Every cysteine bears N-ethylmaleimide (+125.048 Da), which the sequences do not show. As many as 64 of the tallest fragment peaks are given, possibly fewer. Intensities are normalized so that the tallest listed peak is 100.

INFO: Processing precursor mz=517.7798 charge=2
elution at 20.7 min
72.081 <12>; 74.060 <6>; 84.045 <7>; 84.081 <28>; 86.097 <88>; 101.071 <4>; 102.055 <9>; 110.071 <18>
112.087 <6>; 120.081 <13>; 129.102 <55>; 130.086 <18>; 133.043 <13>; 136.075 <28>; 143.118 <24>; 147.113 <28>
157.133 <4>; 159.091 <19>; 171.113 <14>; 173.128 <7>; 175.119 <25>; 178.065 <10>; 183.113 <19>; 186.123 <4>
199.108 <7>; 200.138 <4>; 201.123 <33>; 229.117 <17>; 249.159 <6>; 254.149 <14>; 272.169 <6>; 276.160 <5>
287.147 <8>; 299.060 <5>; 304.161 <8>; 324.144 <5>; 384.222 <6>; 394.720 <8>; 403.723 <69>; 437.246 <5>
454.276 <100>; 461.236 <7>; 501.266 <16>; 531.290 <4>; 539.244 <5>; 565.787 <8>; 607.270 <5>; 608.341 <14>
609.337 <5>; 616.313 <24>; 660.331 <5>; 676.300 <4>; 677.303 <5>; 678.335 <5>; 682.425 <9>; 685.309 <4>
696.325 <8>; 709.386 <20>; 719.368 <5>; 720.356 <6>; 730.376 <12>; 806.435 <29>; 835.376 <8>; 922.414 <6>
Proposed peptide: LDPTGKFEK (prob. 0.99)
PTMs: none | Formula: C47H75N11O15 | Precursor mass error: +0.6 ppm | Matched intensity: 47% | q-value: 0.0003 | From protein: 2,4-dienoyl-CoA reductase [(3E)-enoyl-CoA-producing], mitochondrial (Decr1, Q64591) | Position in protein: 252-260 | Residues whose order the peaks leave open: G5-E8
Explained peaks:
mz,ion
86.097,immonium L/I
403.723,y7^2
129.102,y1-18
201.123,a2
806.435,y7
84.081,immonium K-17
147.113,y1
709.386,y6
130.086,y1-17
229.117,b2
608.341,y5
120.081,immonium F
102.055,immonium E
394.720,y7-18^2
84.045,immonium E-18
461.236,y8^2
384.222,int PTGK
74.060,immonium T
660.331,int PTGKFE
531.290,int PTGKF

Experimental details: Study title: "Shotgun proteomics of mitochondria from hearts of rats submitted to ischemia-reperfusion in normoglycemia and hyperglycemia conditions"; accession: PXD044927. This one is from Rattus norvegicus. Sample conditions: material: cardiac mitochondria; treatment: ex vivo ischemia-reperfusion; medium: hyperglycemic Krebs-Henseleit buffer. The proteins were cleaved with trypsin. The peptides were measured on Q Exactive HF.